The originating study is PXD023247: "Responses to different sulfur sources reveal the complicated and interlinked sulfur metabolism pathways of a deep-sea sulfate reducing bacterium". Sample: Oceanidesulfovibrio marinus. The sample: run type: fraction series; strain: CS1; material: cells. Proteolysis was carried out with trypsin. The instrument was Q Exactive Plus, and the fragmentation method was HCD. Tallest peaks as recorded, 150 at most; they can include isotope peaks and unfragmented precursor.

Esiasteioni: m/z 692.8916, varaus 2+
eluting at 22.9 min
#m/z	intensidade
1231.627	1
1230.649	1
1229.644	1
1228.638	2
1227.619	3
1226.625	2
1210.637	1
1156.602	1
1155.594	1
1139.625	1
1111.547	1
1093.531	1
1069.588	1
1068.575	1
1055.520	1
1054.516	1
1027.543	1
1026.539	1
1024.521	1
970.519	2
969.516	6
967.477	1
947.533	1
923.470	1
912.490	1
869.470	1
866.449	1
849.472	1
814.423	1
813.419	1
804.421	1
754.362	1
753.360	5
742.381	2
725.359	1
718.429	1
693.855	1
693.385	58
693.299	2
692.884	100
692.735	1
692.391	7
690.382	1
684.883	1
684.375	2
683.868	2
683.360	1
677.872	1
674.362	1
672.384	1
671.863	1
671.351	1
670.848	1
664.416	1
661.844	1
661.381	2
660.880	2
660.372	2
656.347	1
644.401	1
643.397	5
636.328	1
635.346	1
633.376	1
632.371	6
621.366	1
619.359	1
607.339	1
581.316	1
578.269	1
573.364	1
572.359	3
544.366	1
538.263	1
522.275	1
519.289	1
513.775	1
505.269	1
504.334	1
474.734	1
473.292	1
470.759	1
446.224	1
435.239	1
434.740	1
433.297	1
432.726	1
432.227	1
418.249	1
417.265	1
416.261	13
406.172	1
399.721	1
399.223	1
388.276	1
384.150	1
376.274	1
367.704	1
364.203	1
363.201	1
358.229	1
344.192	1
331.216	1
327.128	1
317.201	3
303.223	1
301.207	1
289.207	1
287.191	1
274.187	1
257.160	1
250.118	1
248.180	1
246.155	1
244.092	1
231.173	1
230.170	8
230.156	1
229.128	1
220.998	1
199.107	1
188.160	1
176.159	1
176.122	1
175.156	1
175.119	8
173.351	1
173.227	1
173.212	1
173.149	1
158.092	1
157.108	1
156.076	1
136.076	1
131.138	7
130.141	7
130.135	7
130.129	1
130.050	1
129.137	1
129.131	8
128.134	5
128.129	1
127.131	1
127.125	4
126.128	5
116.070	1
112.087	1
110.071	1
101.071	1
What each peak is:
112.087  R-NH3 immonium
126.128  reporter
127.125  reporter
127.131  reporter
128.129  reporter
128.134  reporter
129.131  reporter
129.137  reporter
130.129  reporter
130.135  reporter
130.141  reporter
131.138  reporter
157.108  y_1-H2O
158.092  y_1-NH3
175.119  y_1
176.122  y_1 isotope
229.128  y_2-NH3
230.170  intact tag
231.173  intact tag isotope
246.155  y_2
289.207  a_1
317.201  b_1
327.128  internal-PND
384.150  internal-PNDG
388.276  a_2
416.261  y_4
417.265  y_4 isotope
473.292  b_3
544.366  a_4
572.359  b_4
573.364  b_4 isotope
643.397  b_5
644.401  b_5 isotope
692.884  precursor++
693.385  precursor++ isotope
725.359  y_7-NH3
742.381  y_7
813.419  y_8
814.423  y_8 isotope
912.490  y_9
969.516  b_8
970.519  b_8 isotope
1026.539  b_9
1027.543  b_9 isotope
1068.575  y_11
1069.588  y_11 isotope
1139.625  b_10
Assignment: [TMT6plex]-SVGVAPNDGLAR
Match probability: 99%
Other possibilities: none close
Modified residues: a TMT 6/10/11-plex tag on the N-terminus
Precursor mass error: +1.0 ppm
Bonds covered: 8 of 11
Precursor neutral mass: 1383.769 Da
Cleavage: one end was not made by the enzyme
Residues whose order the peaks leave open: V2-G3, P6-D8